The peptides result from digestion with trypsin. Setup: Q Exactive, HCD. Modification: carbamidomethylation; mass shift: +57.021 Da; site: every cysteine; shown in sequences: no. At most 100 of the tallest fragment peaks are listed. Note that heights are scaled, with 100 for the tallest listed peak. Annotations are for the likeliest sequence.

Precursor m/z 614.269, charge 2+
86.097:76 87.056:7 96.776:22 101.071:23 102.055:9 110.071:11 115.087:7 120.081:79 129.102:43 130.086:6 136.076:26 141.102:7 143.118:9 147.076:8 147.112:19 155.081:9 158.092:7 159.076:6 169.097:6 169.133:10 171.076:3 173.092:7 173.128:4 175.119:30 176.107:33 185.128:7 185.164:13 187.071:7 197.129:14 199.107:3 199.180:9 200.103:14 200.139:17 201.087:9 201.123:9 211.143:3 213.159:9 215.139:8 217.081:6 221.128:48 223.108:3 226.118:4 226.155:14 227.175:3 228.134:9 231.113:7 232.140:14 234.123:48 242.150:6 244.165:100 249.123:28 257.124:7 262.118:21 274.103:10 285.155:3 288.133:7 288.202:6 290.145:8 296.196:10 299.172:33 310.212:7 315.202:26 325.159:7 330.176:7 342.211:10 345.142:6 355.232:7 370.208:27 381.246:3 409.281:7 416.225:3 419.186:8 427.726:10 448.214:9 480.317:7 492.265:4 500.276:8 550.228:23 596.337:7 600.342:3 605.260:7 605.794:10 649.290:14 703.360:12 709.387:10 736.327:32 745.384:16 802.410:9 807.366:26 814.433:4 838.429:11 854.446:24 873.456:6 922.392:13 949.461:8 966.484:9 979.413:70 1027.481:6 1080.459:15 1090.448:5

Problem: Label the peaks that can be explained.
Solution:
102.055 → immonium E
120.081 → immonium F
158.092 → y1-NH3
175.119 → y1
221.128 → a2
231.113 → b2-H2O
249.123 → b2
274.103 → int. TGD
288.133 → b3-H2O
290.145 → y2
345.142 → int. TGDA
419.186 → y3
550.228 → y4
605.260 → precursor-H2O²⁺
649.290 → y5
736.327 → y6
807.366 → y7
922.392 → y8
979.413 → y9
1080.459 → y10

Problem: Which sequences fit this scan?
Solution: FTGDASVMEDR (0.99)